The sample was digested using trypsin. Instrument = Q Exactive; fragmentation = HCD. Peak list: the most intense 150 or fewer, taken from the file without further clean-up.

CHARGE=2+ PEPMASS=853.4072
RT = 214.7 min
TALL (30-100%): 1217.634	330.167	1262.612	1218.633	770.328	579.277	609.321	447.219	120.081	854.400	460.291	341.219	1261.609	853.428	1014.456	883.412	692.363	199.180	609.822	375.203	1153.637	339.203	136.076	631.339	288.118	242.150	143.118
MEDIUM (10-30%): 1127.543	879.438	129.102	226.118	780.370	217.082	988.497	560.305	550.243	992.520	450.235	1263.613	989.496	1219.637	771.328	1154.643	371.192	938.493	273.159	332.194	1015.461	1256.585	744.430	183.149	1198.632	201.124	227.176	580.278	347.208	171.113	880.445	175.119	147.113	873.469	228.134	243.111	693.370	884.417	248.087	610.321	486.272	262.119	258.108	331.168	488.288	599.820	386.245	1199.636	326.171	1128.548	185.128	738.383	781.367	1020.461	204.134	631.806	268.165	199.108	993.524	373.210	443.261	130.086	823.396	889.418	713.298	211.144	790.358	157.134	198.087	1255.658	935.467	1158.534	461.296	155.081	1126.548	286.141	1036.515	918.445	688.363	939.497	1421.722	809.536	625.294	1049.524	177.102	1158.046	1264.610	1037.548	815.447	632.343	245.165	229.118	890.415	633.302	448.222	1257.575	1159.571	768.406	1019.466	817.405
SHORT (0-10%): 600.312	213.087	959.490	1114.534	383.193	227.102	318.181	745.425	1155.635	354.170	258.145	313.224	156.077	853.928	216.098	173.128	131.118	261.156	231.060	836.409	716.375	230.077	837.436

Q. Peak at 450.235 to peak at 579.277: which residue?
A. The match is glutamate (E): gap 129.042, residue mass 129.043.

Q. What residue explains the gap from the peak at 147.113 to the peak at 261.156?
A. The residue mass of asparagine (N) is 114.043, which matches the gap of 114.043.

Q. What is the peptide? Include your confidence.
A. (-17.03)-QPLQELMLGYSDSNK (99%)

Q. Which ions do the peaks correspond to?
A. y1 = 147.113 | y2 = 261.156 | y5 = 550.243 | y6 = 713.298 | y7 = 770.328 | y8 = 883.412 | y9 = 1014.456 | y10 = 1127.543 | y11 = 1256.585 | b4 = 450.235 | b5 = 579.277 | b6 = 692.363 | b7 = 823.396 | y1-18 = 129.102 | y1-17 = 130.086 | imm(Y) = 136.076 | b5 13C = 580.278 | b6 13C = 693.370 | y7 13C = 771.328 | y8 13C = 884.417 | y9 13C = 1015.461 | y10 13C = 1128.548

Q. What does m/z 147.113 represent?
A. You are looking at y1 at m/z 147.113, which corresponds to the last residue (K), charge 1+.

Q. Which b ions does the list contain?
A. b4, b5, b6 and b7.